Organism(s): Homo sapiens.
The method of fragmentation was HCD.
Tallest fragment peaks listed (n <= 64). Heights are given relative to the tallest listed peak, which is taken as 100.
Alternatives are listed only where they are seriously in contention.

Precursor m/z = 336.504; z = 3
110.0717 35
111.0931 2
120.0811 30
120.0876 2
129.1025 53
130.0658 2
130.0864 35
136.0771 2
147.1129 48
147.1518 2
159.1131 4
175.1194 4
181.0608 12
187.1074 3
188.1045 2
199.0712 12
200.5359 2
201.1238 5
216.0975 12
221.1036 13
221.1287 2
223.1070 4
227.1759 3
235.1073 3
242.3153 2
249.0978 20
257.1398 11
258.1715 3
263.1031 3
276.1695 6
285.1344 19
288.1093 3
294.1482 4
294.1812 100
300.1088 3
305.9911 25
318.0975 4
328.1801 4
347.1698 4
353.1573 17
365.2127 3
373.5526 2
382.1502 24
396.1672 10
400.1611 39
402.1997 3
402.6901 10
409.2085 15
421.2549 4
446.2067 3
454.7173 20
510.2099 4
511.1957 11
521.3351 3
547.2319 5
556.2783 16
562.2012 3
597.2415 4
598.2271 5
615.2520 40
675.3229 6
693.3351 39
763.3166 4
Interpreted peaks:
| m/z | ion |
|---|---|
| 147.1129 | y1 |
| 294.1812 | y2 |
| 409.2085 | y3 |
| 556.2783 | y4 |
| 693.3351 | y5 |
| 347.1698 | y5++ |
| 454.7173 | y7++ |
| 187.1074 | b2 |
| 129.1025 | y1-H2O |
| 130.0864 | y1-NH3 |
| 276.1695 | y2-H2O |
| 675.3229 | y5-H2O |
| 402.1997 | y6-H2O++ |
| 402.6901 | y6-NH3++ |
| 446.2067 | y7-NH3++ |
| 159.1131 | a2 |
| 188.1045 | int SQ-CO |
| 216.0975 | int SQ |
| 235.1073 | int FD-CO |
| 257.1398 | int HF-CO |
| 263.1031 | int FD |
| 285.1344 | int HF |
| 353.1573 | int SQH |
| 400.1611 | int HFD |
| 547.2319 | int HFDF |
| 110.0717 | immonium H |
| 120.0811 | immonium F |
Best match: VSQHFDFK (0.99)
Formula: C47H66N12O13
Measured neutral mass: 1006.490 Da
Order taken from the database: none